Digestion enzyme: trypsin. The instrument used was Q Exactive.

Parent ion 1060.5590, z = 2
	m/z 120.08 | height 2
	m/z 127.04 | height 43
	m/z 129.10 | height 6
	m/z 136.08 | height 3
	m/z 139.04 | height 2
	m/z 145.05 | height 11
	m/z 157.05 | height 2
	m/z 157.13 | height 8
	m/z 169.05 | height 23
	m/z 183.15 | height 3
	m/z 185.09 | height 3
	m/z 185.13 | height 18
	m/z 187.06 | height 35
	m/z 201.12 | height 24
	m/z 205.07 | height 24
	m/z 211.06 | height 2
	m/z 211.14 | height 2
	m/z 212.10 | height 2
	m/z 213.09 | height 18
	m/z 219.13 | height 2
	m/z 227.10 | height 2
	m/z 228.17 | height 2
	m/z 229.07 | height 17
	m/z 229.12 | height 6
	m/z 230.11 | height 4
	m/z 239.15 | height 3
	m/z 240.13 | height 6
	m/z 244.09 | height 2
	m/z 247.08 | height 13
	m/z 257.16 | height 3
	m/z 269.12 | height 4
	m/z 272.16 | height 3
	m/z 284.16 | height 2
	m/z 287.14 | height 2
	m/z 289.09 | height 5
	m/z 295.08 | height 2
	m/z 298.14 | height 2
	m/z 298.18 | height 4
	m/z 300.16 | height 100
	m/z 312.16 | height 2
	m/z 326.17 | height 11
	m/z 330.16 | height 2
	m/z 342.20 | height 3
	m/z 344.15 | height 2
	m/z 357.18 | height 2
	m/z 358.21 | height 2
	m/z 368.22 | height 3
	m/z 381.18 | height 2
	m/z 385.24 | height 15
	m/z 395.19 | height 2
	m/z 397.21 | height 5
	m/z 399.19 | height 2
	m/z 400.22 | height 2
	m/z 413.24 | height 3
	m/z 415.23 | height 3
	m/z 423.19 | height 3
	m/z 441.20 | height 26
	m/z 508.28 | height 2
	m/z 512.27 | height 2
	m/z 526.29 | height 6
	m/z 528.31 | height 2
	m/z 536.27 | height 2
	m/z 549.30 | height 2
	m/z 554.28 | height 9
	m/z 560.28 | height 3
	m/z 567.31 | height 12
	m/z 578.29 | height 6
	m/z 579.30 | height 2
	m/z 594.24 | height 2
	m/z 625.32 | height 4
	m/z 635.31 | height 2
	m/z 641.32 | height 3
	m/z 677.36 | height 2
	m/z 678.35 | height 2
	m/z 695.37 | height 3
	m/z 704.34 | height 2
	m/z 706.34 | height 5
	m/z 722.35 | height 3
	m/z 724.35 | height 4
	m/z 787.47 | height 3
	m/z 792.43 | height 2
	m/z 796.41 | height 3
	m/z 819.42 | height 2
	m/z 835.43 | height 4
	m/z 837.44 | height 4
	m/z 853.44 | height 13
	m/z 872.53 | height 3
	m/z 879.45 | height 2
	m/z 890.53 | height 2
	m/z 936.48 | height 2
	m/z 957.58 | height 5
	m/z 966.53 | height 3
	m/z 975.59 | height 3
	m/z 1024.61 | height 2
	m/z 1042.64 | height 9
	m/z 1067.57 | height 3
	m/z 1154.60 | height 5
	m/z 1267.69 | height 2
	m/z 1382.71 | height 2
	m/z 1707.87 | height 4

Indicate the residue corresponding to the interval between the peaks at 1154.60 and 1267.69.
They sit 113.09 apart, and that matches leucine or isoleucine (L/I) (residue mass 113.08).

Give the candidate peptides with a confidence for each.
IADIPDIDLSTIGTQKYGSL
Reliability: very strong

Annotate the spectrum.
219.13,y2
567.31,y5
695.37,y6
796.41,y7
1067.57,y10
1382.71,y13
1707.87,y16
185.13,b2
300.16,b3
413.24,b4
625.32,b6
853.44,b8
966.53,b9
1154.60,b11
1267.69,b12
201.12,y2-H2O
549.30,y5-H2O
677.36,y6-H2O
678.35,y6-NH3
835.43,b8-H2O
157.13,a2
272.16,a3
385.24,a4
269.12,internal-GTQ-H2O
287.14,internal-GTQ
326.17,internal-DIP
342.20,internal-IDL
344.15,internal-DID
358.21,internal-TQK
397.21,internal-ADIP
400.22,internal-IGTQ
415.23,internal-GTQK
441.20,internal-DIPD
554.28,internal-PDIDL
641.32,internal-PDIDLS
136.08,imm(Y)

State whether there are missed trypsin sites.
1, located after K16.

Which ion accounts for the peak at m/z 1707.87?
The signal at m/z 1707.87 corresponds to y16, namely the last 16 residues (PDIDLSTIGTQKYGSL), charge 1+.